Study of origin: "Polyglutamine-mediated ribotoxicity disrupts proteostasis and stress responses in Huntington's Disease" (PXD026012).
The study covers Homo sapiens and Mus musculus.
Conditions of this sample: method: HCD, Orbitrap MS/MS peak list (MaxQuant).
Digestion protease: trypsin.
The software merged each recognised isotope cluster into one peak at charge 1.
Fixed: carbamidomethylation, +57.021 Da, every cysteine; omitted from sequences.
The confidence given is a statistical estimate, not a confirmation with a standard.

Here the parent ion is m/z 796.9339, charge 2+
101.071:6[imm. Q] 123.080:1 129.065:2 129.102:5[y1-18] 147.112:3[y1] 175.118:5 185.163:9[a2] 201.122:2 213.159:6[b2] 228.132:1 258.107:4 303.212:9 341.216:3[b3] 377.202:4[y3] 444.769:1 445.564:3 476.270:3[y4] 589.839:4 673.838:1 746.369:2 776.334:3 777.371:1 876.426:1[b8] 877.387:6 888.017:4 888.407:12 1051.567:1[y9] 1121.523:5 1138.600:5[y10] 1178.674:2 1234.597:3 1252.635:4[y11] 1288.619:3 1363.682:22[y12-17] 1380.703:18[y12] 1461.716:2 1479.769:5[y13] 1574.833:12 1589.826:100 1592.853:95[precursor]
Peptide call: IVQNSNGYKIVTEK
Confidence in the match: 0.99
Other contenders: none in contention
Modified residues: none
Theoretical neutral mass: 1591.8570 Da
Error: -2.3 ppm
Share of listed intensity explained: 50%
Observed mass: 1591.853 Da
Stretches of unproven order: N6-Y8, K9-I10, T12-E13